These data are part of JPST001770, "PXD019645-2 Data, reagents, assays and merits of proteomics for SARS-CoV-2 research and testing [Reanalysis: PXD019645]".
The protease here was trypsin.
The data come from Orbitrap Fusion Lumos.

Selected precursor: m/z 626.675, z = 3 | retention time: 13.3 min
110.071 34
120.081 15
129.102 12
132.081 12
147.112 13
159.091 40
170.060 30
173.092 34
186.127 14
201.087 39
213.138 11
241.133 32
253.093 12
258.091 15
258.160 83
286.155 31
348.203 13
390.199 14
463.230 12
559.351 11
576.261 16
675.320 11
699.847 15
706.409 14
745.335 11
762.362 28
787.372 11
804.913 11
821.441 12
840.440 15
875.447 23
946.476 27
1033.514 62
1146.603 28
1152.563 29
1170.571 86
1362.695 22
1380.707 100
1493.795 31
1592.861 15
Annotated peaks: 1380.71 y13 | 1170.57 y11 | 258.16 a2 | 1033.51 y10 | 159.09 immonium W | 110.07 immonium H | 1493.80 y14 | 286.16 b2 | 1152.56 y11-H2O | 762.36 y7 | 946.48 y9 | 875.45 y8 | 1362.70 y13-H2O | 576.26 y5 | 1592.86 y15 | 390.20 y3 | 147.11 y1 | 348.20 internal-PLH | 129.10 y1-H2O | 745.34 y7-NH3
Leading candidate: WVVLPLHSALSVADQDK
Posterior probability: 99%
Competing matches: -
PTMs: none
Molecular formula: C86H136N22O25
Monoisotopic mass: 1877.0047 Da
Cleavages seen: 11 of 16
Observed mass: 1877.003 Da